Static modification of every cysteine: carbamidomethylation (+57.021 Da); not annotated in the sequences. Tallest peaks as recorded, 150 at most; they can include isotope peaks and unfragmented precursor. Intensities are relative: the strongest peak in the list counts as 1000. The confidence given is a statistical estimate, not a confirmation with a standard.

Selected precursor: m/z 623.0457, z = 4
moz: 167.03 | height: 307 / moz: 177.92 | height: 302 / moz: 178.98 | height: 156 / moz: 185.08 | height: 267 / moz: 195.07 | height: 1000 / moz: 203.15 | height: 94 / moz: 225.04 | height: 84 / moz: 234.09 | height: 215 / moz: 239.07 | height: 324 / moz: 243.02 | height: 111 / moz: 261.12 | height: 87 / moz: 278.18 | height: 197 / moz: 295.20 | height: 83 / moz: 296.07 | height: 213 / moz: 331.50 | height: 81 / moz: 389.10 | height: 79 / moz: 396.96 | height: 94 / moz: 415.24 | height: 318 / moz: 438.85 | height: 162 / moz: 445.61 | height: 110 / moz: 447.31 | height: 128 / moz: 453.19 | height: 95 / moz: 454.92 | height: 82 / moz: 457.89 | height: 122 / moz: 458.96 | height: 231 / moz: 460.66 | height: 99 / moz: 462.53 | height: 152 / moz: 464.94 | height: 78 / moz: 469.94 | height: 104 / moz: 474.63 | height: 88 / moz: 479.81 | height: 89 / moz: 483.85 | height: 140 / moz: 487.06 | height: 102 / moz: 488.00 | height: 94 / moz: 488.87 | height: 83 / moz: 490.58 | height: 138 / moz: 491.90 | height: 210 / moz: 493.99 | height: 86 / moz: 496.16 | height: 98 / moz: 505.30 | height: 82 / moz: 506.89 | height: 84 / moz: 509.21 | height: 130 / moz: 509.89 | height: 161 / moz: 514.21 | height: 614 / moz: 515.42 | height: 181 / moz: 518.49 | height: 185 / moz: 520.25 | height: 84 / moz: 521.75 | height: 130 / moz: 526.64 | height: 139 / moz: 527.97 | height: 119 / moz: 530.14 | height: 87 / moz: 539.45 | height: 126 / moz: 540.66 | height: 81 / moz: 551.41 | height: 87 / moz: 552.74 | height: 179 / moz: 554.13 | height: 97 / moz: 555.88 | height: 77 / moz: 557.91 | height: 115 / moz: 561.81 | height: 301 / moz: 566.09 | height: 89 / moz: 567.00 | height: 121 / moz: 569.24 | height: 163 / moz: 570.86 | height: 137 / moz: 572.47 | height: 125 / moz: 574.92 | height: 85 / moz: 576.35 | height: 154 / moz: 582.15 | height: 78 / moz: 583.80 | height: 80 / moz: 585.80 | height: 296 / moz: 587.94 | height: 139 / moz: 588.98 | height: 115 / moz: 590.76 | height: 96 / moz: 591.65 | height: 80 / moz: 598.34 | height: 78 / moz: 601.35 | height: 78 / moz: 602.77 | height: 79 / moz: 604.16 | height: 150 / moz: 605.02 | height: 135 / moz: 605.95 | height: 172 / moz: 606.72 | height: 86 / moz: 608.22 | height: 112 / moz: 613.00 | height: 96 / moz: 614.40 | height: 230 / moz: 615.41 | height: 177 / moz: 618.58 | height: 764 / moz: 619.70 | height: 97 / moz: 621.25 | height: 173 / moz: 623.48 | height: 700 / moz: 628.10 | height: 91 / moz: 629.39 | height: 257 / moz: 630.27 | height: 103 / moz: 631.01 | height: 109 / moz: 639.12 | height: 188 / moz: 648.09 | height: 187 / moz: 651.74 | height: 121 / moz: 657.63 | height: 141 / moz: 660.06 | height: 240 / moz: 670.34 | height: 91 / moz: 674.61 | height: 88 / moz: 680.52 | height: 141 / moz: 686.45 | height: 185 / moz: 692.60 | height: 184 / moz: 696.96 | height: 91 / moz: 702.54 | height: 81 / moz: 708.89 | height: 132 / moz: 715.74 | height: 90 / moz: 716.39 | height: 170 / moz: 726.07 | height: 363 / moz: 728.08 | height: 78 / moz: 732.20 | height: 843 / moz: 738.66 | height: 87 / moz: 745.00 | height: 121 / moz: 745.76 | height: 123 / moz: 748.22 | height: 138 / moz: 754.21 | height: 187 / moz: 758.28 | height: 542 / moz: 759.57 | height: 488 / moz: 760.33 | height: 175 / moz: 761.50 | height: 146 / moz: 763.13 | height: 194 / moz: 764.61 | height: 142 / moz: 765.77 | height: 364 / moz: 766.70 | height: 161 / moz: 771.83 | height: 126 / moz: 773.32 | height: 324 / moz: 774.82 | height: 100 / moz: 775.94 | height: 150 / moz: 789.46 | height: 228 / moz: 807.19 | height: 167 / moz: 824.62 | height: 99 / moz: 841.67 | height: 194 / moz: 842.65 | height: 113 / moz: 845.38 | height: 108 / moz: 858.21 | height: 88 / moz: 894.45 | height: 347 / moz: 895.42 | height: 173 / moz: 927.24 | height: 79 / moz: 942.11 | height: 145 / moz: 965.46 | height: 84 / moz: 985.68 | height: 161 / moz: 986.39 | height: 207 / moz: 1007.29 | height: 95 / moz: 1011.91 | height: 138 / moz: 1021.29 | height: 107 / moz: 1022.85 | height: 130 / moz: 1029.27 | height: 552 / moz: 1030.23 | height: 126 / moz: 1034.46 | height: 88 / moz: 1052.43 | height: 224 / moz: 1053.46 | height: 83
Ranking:
#1 GHTHSSAEHDK[Label:13C(6)15N(2)]NQSAK[Label:13C(6)15N(2)]EDVTER[Label:13C(6)15N(4)] [0.99]
Modified residues: a heavy SILAC label on K11, a heavy SILAC label on K16 and a heavy SILAC label on R22 | Elemental formula: C80[13C]18H155N27[15N]8O40 | Mass error: -0.0 ppm | Share of listed intensity explained: 30% | Protein: Sex comb on midleg-like protein 2 (SCML2, Q9UQR0) | Location: 472-493 | Protein's organism: Homo sapiens | Order not fixed by the main ion series: G1-H2, A7-E8, D10-K11, N12-Q13, E17-D18, T20-E21
Matched peaks:
b2: 195.07
y19 3+: 732.20
p-H2O 4+: 618.58
y4: 514.21
y18 2+: 1029.27
y6: 758.28
y20 3+: 765.77
y7: 894.45
y13 2+: 773.32
y3: 415.24
a2: 167.03
y14 3+: 561.81
y1: 185.08
y9: 1052.43
b3: 296.07
y7 isotope: 895.42
y17 2+: 985.68
y16 2+: 942.11
b5: 520.25
y8: 965.46
y9 isotope: 1053.46
b11 2+: 598.34

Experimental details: Derived from Homo sapiens. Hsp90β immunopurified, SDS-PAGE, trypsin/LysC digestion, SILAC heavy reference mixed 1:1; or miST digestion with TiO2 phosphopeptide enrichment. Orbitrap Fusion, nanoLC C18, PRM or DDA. Mass spectrometer used: Orbitrap Fusion. MS2 resolution: low (0.5 m/z tolerance).